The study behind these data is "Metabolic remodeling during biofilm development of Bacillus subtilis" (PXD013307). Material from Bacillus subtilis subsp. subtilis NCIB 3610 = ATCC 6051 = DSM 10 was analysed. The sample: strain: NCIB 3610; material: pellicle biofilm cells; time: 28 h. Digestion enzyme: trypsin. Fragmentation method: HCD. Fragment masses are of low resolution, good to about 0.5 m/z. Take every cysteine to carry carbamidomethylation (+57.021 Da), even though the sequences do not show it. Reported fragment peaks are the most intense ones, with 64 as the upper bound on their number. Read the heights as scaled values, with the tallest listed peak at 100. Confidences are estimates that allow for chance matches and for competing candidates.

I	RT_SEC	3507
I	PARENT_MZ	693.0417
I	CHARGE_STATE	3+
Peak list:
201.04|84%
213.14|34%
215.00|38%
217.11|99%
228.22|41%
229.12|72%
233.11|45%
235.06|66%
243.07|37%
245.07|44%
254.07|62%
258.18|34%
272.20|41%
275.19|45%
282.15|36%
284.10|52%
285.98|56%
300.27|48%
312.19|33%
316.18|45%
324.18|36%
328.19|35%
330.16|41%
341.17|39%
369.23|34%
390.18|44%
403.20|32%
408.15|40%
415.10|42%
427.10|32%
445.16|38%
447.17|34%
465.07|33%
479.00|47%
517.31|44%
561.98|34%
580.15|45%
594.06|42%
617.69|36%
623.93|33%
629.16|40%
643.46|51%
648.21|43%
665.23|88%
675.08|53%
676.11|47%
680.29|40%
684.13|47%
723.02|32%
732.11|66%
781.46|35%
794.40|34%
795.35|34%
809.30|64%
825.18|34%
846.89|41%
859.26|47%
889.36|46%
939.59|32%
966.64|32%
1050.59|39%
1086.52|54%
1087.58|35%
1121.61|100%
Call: EGISEVEVLAQIEYELKK
Match probability: 99%
Theoretical neutral mass: 2076.0991 Da
Precursor error: +2.0 ppm
Source protein: Putative dipeptidase YkvY (ykvY, O31689)
Protein positions: 166-183
Taxon: Bacillus subtilis
Neutral mass: 2076.103 Da
Stretches of unproven order: E1-I3, S4-V6, E7-L9, Q11-I12, E15-L16
Peak assignments:
272.20 → a3
275.19 → y2
300.27 → b3
479.00 → b9^2
517.31 → y4
680.29 → y5
732.11 → y12^2
809.30 → y6
889.36 → y15^2
1050.59 → y8
1121.61 → y9